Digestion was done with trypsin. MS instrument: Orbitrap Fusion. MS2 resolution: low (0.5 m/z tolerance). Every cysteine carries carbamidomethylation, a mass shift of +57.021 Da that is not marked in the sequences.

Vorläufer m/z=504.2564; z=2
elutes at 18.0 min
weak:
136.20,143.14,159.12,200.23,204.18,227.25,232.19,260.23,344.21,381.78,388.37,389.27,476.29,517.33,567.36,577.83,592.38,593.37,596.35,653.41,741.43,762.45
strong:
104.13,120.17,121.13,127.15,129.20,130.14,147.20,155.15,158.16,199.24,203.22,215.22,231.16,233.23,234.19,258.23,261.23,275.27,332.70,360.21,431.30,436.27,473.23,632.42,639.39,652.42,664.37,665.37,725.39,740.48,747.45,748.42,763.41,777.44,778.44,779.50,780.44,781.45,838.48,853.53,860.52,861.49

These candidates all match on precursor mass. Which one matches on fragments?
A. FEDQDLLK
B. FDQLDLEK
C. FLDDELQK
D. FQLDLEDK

Candidate C.

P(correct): 99%
Fragment annotation:
- 129.20: y1-H2O+
- 147.20: y1+
- 233.23: a2+
- 258.23: y2-NH3+
- 261.23: b2+
- 275.27: y2+
- 388.37: y3+
- 473.23: b4-H2O+
- 517.33: y4+
- 592.38: a5+
- 632.42: y5+
- 747.45: y6+
- 748.42: y6+ isotope
- 860.52: y7+